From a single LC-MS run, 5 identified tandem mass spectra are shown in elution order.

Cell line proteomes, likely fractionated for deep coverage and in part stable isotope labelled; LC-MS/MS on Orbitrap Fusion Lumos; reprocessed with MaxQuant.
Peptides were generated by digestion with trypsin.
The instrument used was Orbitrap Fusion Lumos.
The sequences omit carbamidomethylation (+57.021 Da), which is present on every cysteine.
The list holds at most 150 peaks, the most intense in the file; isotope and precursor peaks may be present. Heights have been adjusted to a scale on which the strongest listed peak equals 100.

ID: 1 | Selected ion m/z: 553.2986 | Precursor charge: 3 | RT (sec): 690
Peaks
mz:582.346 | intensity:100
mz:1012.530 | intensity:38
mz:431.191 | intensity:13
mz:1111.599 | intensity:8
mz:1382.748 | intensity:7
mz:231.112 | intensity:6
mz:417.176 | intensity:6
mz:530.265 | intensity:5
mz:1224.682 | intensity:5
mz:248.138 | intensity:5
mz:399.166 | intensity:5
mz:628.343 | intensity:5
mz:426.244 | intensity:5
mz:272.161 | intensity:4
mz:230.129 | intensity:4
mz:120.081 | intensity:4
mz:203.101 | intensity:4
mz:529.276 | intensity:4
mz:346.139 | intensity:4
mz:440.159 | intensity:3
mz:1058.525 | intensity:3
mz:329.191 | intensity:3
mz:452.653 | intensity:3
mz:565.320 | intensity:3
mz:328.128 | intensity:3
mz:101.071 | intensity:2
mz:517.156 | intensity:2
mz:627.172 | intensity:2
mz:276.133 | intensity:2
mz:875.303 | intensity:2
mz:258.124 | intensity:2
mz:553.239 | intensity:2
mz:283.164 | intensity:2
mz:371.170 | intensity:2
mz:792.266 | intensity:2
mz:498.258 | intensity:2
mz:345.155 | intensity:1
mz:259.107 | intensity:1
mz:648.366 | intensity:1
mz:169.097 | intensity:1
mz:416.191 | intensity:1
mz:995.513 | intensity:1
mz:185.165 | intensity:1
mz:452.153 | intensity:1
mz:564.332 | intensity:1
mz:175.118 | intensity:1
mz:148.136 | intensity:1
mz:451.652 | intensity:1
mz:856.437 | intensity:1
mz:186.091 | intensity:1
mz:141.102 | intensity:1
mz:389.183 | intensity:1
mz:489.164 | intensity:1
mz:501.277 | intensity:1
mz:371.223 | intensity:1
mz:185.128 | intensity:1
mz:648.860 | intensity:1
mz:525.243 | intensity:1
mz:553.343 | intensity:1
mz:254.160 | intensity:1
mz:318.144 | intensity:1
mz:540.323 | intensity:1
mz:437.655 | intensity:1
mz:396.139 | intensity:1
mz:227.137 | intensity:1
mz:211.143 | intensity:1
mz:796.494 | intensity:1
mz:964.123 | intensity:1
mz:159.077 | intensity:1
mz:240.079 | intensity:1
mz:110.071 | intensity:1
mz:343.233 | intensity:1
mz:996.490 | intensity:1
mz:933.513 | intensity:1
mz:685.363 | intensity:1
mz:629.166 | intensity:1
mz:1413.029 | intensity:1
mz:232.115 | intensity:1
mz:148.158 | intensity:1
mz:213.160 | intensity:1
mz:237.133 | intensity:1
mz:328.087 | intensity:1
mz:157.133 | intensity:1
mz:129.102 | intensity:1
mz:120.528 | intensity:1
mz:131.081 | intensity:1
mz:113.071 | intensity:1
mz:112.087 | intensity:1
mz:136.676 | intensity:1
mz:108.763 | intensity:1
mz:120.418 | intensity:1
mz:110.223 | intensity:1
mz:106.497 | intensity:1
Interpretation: QFSALVPAFDPRPGR [confident]
Interpreted peaks: 175.118 (y1); 329.191 (y3); 582.346 (y5); 1012.530 (y9); 1111.599 (y10); 1224.682 (y11); 648.366 (y12^2); 1382.748 (y13); 276.133 (b2); 565.320 (y5-NH3); 283.164 (y5-NH3^2); 995.513 (y9-NH3); 498.258 (y9-NH3^2); 258.124 (b2-H2O); 259.107 (b2-NH3); 345.155 (b3-H2O); 346.139 (b3-NH3); 416.191 (b4-H2O); 417.176 (b4-NH3); 529.276 (b5-H2O); 530.265 (b5-NH3); 628.343 (b6-H2O); 1058.525 (b10-H2O); 101.071 (a1); 248.138 (a2); 131.081 (SA-CO internal); 141.102 (PA-CO internal); 157.133 (AL-CO internal); 159.077 (SA internal); 169.097 (PA internal); 185.128 (AL internal); 185.165 (LV-CO internal); 213.160 (LV internal); 254.160 (PR internal); 272.161 (SAL internal); 431.191 (PAFD internal); 112.087 (imm(R-NH3)); 120.081 (imm(F))

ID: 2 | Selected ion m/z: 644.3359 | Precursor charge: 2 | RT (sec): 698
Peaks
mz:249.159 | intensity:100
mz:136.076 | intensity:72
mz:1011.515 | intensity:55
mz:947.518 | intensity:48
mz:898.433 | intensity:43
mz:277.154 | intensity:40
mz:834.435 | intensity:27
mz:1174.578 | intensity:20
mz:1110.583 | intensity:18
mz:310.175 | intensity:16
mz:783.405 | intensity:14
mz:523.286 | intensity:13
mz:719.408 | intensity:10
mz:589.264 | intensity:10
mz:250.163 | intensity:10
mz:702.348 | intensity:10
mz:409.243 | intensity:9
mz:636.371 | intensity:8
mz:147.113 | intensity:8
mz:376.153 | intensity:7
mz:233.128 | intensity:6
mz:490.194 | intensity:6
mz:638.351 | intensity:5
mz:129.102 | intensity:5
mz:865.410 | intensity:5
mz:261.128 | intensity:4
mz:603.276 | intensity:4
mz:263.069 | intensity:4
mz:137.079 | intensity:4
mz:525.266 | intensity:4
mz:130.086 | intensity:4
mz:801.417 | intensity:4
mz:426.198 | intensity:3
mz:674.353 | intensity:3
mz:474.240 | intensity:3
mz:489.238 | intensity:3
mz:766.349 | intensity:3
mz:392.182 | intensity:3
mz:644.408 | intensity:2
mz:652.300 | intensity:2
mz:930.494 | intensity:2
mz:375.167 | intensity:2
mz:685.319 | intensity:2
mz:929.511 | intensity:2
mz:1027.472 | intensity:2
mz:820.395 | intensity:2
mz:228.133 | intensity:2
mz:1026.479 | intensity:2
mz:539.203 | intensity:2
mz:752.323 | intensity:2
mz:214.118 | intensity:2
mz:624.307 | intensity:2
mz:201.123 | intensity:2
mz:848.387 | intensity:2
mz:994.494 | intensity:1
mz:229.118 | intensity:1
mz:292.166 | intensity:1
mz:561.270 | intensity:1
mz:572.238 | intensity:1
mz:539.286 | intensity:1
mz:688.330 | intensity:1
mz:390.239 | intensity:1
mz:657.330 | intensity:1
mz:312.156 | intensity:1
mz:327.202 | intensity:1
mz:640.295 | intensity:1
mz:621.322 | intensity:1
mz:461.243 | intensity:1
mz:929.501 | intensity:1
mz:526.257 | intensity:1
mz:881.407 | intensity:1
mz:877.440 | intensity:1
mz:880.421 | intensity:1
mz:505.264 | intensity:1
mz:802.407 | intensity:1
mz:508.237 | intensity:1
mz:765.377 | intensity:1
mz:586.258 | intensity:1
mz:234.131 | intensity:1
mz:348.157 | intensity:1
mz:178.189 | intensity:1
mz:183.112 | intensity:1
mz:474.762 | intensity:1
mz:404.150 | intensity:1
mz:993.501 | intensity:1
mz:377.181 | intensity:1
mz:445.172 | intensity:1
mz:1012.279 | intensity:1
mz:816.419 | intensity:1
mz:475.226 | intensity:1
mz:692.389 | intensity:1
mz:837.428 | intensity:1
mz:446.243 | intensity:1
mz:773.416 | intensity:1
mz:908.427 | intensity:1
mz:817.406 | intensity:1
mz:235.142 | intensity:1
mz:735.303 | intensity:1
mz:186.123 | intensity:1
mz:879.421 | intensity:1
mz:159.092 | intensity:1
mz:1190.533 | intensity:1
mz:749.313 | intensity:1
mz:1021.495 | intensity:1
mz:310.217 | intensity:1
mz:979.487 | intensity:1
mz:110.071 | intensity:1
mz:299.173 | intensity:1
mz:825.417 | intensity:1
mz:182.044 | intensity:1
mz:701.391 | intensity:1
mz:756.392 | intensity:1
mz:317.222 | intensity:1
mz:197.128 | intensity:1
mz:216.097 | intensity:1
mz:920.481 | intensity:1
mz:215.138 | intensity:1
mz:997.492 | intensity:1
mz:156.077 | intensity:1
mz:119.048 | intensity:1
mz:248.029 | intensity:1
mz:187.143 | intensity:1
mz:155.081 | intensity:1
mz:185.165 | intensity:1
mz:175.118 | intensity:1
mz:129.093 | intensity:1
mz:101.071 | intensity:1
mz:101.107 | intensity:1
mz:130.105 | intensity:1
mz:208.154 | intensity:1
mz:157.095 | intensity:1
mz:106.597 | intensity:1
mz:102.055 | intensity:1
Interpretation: IYLDM(+15.99)LNVYK [confident]
Interpreted peaks: 147.113 (y1); 310.175 (y2); 409.243 (y3); 523.286 (y4); 636.371 (y5); 783.405 (y6); 898.433 (y7); 1011.515 (y8); 1174.578 (y9); 277.154 (b2); 390.239 (b3); 505.264 (b4); 652.300 (b5); 765.377 (b6); 879.421 (b7); 129.102 (y1-H2O); 130.086 (y1-NH3); 292.166 (y2-H2O); 719.408 (y6-CH4SO); 834.435 (y7-CH4SO); 880.421 (y7-H2O); 881.407 (y7-NH3); 947.518 (y8-CH4SO); 993.501 (y8-H2O); 994.494 (y8-NH3); 1110.583 (y9-CH4SO); 249.159 (a2); 624.307 (a5); 186.123 (NV-CO internal); 201.123 (LD-CO internal); 214.118 (NV internal); 228.133 (LN internal); 229.118 (LD internal); 261.128 (M(+15.99)L internal); 263.069 (DM(+15.99) internal); 327.202 (LNV internal); 375.167 (M(+15.99)LN internal); 376.153 (LDM(+15.99) internal); 377.181 (NVY internal); 392.182 (YLD internal); 474.240 (M(+15.99)LNV internal); 489.238 (LDM(+15.99)L internal); 490.194 (DM(+15.99)LN internal); 101.107 (imm(K)); 136.076 (imm(Y)); 130.105 (y1-H2O+i); 137.079 (imm(Y)+i); 250.163 (a2+i)

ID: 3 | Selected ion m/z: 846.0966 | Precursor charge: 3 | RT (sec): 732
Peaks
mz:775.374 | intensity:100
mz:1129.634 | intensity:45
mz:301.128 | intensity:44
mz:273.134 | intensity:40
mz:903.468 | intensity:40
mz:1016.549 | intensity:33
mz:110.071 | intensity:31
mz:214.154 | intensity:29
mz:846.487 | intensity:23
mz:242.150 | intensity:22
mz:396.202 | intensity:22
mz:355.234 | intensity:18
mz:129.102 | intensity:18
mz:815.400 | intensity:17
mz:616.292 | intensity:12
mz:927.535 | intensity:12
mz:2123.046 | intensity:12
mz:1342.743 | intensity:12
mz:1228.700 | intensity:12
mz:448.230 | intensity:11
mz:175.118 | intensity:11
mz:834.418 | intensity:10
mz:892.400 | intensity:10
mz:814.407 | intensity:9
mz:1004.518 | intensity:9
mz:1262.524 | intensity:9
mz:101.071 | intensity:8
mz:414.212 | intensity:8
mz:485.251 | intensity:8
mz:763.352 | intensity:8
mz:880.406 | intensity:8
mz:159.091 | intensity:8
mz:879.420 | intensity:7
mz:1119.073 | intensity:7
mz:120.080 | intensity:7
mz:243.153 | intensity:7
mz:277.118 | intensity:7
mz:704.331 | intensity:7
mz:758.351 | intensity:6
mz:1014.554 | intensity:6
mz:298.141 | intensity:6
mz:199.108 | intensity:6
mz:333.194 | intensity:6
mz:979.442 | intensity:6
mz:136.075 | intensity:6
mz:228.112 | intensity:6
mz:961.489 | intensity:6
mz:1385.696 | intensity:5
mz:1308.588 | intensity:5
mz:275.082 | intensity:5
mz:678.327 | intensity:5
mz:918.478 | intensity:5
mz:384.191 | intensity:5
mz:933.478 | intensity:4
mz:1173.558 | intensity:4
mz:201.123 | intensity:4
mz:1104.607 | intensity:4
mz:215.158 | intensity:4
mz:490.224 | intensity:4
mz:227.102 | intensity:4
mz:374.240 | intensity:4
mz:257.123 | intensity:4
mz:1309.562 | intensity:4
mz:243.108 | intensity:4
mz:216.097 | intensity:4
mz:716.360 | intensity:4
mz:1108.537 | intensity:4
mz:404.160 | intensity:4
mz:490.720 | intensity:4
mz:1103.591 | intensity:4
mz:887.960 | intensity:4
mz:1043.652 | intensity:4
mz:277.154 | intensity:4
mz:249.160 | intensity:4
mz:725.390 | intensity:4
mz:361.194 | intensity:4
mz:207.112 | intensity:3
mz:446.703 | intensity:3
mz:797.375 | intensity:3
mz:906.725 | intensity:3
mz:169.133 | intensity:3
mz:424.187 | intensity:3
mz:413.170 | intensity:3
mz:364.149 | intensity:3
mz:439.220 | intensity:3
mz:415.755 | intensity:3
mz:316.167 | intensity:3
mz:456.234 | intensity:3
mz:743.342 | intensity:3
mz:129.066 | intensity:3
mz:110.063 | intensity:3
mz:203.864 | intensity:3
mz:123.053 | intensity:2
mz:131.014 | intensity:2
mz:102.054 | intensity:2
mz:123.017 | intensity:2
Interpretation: HYIAMFESSQNVLLKPTESWR [confident]
Interpreted peaks: 175.118 (y1); 361.194 (y2); 448.230 (y3); 678.327 (y5); 775.374 (y6); 903.468 (y7); 1016.549 (y8); 1129.634 (y9); 1228.700 (y10); 1342.743 (y11); 2123.046 (y18); 301.128 (b2); 414.212 (b3); 485.251 (b4); 616.292 (b5); 763.352 (b6); 892.400 (b7); 446.703 (b7^2); 979.442 (b8); 490.224 (b8^2); 704.331 (b12^2); 758.351 (y6-NH3); 396.202 (b3-H2O); 273.134 (a2); 199.108 (PT internal); 216.097 (SQ internal); 243.108 (QN internal); 249.160 (YI-CO internal); 277.118 (FE internal); 277.154 (YI internal); 316.167 (IAM internal); 364.149 (FES internal); 101.071 (imm(Q)); 102.054 (imm(E)); 110.071 (imm(H)); 120.080 (imm(F)); 136.075 (imm(Y)); 159.091 (imm(W))

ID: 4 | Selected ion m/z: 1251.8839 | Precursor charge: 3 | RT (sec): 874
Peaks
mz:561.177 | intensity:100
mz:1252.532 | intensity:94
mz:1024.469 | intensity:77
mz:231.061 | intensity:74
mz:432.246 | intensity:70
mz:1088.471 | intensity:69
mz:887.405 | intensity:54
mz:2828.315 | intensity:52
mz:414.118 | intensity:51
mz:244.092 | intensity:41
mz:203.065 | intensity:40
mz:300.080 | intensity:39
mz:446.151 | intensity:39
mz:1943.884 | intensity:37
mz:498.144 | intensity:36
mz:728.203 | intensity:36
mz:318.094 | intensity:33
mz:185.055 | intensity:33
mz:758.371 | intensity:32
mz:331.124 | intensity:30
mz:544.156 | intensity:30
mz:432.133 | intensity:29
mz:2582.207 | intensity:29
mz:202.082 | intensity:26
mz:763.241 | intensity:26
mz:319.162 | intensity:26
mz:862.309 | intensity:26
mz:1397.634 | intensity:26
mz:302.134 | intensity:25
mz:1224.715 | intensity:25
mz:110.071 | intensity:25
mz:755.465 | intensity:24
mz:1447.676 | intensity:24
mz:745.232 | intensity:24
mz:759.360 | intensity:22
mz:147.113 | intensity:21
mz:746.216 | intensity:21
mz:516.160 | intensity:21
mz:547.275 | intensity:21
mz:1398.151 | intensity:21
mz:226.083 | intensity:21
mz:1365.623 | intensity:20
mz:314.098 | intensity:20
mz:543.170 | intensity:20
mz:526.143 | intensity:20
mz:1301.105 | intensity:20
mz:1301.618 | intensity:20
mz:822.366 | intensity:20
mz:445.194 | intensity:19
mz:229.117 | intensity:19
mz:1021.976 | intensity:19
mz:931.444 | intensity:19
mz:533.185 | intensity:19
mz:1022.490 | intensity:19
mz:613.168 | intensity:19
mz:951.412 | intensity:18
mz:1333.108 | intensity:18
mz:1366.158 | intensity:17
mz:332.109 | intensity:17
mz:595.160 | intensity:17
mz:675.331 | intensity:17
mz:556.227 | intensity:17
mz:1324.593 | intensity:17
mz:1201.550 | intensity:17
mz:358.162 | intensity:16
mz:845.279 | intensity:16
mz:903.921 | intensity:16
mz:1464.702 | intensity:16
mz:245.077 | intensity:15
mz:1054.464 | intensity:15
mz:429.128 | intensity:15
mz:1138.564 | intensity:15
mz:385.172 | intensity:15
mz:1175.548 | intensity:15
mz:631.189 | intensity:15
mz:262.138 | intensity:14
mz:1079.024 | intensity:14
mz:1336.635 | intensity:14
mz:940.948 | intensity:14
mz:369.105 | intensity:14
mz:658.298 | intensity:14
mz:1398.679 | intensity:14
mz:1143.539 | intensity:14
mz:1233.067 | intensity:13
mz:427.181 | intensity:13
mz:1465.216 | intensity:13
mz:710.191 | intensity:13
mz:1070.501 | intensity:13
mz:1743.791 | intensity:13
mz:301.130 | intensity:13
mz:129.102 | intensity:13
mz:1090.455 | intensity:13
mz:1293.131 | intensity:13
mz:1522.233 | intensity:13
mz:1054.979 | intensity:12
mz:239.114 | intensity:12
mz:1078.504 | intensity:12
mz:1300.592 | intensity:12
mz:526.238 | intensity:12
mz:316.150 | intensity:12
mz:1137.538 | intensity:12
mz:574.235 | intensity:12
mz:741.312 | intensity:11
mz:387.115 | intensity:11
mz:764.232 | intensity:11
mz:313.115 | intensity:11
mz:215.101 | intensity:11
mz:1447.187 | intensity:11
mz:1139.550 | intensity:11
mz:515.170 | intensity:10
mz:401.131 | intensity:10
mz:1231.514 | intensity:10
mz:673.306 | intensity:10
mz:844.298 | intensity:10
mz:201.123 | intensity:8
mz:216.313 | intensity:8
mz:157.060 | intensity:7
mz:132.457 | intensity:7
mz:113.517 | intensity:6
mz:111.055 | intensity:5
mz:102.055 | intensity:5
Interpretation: DDSNESDVVESLDEIYHTGTFAQIHEM(+15.99)QDLGDK [confident]
Interpreted peaks: 147.113 (y1); 262.138 (y2); 319.162 (y3); 432.246 (y4); 547.275 (y5); 675.331 (y6); 822.366 (y7); 951.412 (y8); 1088.471 (y9); 1201.550 (y10); 903.921 (y16^2); 1943.884 (y17); 231.061 (b2); 318.094 (b3); 432.133 (b4); 561.177 (b5); 763.241 (b7); 862.309 (b8); 129.102 (y1-H2O); 302.134 (y3-NH3); 658.298 (y6-NH3); 758.371 (y7-CH4SO); 1024.469 (y9-CH4SO); 300.080 (b3-H2O); 543.170 (b5-H2O); 544.156 (b5-NH3); 631.189 (b6-NH3); 745.232 (b7-H2O); 746.216 (b7-NH3); 844.298 (b8-H2O); 845.279 (b8-NH3); 1324.593 (b24-H2O^2); 203.065 (a2); 533.185 (a5); 201.123 (SL internal); 202.082 (SN internal); 215.101 (DV internal); 226.083 (NE-H2O internal); 229.117 (VE internal); 239.114 (HT internal); 244.092 (NE internal); 245.077 (DE internal); 301.130 (YH internal); 313.115 (SNE-H2O internal); 314.098 (ESD-H2O internal); 316.150 (VES internal); 331.124 (SNE internal); 332.109 (ESD internal); 358.162 (LDE internal); 445.194 (ESLD internal); 446.151 (DSNE internal); 102.055 (imm(E)); 110.071 (imm(H))

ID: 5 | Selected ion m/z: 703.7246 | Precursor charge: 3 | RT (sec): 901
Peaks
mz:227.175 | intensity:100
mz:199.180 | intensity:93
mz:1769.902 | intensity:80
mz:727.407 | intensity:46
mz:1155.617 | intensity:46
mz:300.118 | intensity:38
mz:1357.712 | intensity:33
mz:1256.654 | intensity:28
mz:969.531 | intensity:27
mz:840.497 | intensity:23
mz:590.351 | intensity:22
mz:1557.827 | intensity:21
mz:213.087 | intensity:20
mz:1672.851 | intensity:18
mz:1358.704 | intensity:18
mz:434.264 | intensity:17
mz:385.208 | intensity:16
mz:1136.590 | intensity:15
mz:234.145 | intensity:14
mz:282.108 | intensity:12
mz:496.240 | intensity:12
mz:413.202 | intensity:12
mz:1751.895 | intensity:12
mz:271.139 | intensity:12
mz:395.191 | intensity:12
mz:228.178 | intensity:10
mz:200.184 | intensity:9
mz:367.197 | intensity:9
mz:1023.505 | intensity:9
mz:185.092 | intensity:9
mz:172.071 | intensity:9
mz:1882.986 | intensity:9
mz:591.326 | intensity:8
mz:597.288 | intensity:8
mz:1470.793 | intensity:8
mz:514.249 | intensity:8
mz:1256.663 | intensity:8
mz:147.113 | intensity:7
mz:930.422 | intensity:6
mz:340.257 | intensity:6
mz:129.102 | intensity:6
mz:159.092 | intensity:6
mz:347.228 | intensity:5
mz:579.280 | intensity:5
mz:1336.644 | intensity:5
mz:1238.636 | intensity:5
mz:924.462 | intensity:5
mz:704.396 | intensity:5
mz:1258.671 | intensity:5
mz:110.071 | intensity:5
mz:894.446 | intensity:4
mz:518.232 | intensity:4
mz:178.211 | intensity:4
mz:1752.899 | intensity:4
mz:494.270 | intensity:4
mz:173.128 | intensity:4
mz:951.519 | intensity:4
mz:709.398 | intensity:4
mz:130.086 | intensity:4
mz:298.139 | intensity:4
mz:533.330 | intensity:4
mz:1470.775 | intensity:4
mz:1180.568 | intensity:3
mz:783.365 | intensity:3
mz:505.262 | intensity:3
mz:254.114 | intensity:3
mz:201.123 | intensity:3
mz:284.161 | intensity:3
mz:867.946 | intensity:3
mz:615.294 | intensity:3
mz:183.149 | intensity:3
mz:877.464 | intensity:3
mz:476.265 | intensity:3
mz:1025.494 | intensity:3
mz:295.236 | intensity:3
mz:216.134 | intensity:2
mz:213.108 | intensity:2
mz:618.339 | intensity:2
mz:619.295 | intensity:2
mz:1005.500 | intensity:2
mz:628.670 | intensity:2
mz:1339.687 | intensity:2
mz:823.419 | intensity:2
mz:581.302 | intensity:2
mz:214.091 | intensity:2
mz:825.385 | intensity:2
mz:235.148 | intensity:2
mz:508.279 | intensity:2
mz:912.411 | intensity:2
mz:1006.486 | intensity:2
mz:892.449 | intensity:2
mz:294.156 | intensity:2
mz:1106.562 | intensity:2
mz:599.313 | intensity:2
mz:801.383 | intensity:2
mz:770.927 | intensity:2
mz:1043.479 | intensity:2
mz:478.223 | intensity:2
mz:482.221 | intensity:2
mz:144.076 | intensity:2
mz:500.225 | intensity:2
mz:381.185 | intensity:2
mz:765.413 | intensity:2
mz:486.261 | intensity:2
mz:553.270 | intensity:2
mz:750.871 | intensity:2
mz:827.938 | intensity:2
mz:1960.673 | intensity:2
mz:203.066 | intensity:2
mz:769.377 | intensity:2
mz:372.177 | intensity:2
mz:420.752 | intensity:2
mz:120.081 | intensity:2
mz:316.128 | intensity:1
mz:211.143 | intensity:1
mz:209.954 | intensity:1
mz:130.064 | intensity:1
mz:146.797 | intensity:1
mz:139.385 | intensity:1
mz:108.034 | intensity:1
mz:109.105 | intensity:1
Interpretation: LLLPDSLTTWEIHGVSLSK [confident]
Interpreted peaks: 147.113 (y1); 234.145 (y2); 347.228 (y3); 434.264 (y4); 533.330 (y5); 590.351 (y6); 727.407 (y7); 840.497 (y8); 420.752 (y8^2); 969.531 (y9); 1155.617 (y10); 1256.663 (y11); 1357.712 (y12); 1470.793 (y13); 1557.827 (y14); 1672.851 (y15); 1769.902 (y16); 1882.986 (y17); 227.175 (b2); 340.257 (b3); 129.102 (y1-H2O); 130.086 (y1-NH3); 216.134 (y2-H2O); 709.398 (y7-H2O); 951.519 (y9-H2O); 476.265 (y9-H2O^2); 1339.687 (y12-H2O); 1751.895 (y16-H2O); 199.180 (a2); 173.128 (SL-CO internal); 183.149 (LP-CO internal); 185.092 (PD-CO internal); 201.123 (SL internal); 203.066 (DS internal); 211.143 (LP internal); 213.087 (PD internal); 282.108 (PDS-H2O internal); 294.156 (HGV internal); 300.118 (PDS internal); 316.128 (WE internal); 381.185 (HGVS internal); 413.202 (LPDS internal); 514.249 (PDSLT internal); 615.294 (PDSLTT internal); 110.071 (imm(H)); 159.092 (imm(W)); 200.184 (a2+i); 214.091 (PD internal+i); 228.178 (b2+i); 235.148 (y2+i); 1358.704 (y12+i); 1752.899 (y16-H2O+i)